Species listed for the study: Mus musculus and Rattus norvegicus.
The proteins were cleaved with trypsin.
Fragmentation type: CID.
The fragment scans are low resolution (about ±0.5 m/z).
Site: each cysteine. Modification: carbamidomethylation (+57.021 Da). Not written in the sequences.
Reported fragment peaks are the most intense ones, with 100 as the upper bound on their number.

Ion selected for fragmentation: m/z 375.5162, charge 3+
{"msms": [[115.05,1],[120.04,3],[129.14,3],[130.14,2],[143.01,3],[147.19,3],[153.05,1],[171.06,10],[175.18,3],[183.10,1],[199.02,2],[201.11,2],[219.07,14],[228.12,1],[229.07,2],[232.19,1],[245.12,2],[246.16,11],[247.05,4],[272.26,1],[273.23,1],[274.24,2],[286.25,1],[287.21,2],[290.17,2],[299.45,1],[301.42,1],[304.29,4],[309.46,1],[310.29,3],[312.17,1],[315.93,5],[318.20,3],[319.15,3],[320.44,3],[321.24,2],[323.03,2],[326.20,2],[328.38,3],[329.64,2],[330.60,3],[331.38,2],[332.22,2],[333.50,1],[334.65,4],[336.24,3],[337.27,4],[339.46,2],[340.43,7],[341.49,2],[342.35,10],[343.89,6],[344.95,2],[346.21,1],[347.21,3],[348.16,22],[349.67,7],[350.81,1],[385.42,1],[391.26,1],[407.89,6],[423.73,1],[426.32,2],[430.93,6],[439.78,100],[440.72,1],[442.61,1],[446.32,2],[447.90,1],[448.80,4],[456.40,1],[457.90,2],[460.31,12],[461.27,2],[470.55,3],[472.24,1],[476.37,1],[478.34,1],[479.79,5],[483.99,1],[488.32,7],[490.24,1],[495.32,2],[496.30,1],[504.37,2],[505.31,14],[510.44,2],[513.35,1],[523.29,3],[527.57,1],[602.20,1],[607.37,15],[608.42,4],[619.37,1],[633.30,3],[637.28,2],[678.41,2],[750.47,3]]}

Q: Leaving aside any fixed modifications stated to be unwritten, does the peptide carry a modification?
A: Yes, it bears oxidation on M5.

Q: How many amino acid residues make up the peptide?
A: Number of residues: 9.

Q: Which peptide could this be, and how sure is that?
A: DMKDM(ox)LEVK (prob. 0.99)

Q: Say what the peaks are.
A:
  439.78 y7^2
  219.07 a2
  505.31 y8^2
  246.16 y2
  488.32 y4
  147.19 y1
  319.15 b5^2
  347.21 a3
  318.20 y5^2
  637.28 b5

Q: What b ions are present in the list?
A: b5.

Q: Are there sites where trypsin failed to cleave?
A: Cleavage did not occur after K3; the total is 1.

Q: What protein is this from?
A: ERC protein 2 (Erc2, Q6PH08, Mus musculus), residues 529 to 537 (other genes whose proteins hold it: 1).